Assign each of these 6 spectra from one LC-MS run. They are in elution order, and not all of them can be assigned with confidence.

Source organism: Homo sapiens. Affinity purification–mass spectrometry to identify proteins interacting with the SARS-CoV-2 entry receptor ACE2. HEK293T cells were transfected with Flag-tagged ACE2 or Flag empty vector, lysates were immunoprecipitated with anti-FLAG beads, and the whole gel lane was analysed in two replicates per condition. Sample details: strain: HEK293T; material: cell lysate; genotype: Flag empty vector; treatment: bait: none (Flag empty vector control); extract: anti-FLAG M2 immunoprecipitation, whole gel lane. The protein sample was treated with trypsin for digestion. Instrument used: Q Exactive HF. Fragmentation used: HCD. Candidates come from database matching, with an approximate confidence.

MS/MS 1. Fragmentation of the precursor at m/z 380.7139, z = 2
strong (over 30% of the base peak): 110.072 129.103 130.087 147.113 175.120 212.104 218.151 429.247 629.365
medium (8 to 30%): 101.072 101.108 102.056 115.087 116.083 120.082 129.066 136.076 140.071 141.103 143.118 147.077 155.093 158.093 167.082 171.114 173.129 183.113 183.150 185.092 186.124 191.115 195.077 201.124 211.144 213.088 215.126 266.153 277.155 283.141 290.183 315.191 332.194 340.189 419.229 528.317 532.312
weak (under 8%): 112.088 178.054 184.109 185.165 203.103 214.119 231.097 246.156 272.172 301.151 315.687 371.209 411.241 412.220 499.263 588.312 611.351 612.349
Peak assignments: none made
Peptide candidates: unidentified

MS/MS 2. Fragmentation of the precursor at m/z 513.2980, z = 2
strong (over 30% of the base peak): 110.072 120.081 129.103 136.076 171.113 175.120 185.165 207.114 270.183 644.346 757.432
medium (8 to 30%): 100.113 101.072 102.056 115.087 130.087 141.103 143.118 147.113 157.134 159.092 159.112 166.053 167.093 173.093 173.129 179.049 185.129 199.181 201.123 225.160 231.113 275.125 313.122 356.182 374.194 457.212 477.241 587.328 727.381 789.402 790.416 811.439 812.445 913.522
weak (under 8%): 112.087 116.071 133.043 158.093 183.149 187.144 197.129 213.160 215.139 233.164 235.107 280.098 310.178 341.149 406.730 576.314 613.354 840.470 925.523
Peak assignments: none made
Peptide candidates: unidentified

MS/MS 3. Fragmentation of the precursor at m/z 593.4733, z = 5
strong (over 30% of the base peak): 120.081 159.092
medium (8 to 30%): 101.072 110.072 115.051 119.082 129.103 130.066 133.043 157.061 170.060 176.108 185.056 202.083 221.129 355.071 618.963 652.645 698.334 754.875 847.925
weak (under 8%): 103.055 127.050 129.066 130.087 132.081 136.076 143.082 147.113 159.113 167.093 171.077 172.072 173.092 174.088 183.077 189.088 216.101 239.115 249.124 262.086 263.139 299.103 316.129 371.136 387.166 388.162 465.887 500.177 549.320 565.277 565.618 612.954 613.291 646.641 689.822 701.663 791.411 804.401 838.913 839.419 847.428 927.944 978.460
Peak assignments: none made
Peptide candidates: unassigned

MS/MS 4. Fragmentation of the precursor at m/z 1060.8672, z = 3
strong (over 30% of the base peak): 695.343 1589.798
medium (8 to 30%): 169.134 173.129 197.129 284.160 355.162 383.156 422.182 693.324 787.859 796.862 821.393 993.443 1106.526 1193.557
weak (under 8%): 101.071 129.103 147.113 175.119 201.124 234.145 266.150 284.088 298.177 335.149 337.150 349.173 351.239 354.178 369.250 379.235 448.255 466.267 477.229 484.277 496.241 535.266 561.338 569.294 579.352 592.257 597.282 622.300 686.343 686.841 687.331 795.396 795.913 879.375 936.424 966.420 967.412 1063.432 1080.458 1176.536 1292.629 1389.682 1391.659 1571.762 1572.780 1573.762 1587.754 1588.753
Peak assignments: none made
Peptide candidates: unidentified

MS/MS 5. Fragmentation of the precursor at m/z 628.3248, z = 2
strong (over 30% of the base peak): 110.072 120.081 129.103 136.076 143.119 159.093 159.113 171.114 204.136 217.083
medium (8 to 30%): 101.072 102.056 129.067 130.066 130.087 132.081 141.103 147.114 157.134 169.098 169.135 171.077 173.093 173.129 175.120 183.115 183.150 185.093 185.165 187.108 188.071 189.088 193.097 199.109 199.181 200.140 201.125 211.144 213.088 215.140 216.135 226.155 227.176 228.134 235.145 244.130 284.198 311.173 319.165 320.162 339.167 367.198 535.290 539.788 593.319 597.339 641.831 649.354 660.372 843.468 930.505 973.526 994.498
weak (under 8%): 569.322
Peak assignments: none made
Peptide candidates: not identified

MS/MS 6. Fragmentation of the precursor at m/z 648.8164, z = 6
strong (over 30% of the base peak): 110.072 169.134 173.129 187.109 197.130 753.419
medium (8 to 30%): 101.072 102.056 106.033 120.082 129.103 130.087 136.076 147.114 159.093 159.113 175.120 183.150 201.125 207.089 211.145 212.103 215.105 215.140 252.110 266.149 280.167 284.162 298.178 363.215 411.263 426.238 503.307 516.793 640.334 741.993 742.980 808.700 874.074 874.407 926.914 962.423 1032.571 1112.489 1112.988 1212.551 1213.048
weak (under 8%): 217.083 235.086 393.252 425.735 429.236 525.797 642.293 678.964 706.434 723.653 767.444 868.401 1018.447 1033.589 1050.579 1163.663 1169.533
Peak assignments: none made
Peptide candidates: unassigned